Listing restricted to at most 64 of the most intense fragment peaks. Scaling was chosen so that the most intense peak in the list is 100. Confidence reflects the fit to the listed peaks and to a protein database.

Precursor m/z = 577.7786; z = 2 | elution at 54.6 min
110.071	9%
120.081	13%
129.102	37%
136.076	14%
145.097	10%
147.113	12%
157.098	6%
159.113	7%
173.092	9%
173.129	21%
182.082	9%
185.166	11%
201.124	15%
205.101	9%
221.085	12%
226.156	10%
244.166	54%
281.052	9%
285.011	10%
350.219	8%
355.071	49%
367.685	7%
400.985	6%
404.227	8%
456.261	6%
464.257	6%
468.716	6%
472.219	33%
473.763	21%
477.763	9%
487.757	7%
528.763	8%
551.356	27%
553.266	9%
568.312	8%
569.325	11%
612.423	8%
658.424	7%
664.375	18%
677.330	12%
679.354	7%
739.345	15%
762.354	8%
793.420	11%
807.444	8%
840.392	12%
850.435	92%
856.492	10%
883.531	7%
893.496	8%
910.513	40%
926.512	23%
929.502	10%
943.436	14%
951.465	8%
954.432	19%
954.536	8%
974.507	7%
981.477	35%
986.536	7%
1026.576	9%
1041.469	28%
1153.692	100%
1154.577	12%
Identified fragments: 136.076 Imm-Y, 173.129 a2, 182.082 y1, 201.124 b2, 468.716 y7-18^2, 553.266 y4, 739.345 y5, 840.392 y6, 954.432 y7, 1041.469 y8
Shortlist: {"LSNTWNEKY": "90%"}
Chemical formula: C52H75N13O17
Calculated monoisotopic mass: 1153.5404 Da
Error: +2.0 ppm
Explained intensity: 14%
Cleavages seen: 6 of 8
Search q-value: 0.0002
Protein: Protein lin-9 homolog (LIN9, Q5TKA1)
Position in protein: 25-33
Organism: Homo sapiens
Precursor neutral mass: 1153.543 Da
Likely also present: KVNNFPPLPK, charge 2, m/z 577.34; its peaks: 147.113 y1, 244.166 y2, 456.261 b4, 551.356 y5, 910.513 b8, 926.512 y8

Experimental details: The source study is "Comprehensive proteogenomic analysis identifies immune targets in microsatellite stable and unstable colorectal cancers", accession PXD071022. This sample is of Homo sapiens origin. Conditions of this sample: material: primary tumor tissue (colon); clinical group: colorectal adenocarcinoma; extract: HLA class I peptides (W6/32 immunoprecipitation). These peptides were analyzed without prior protease digestion. Instrument used: Orbitrap Ascend.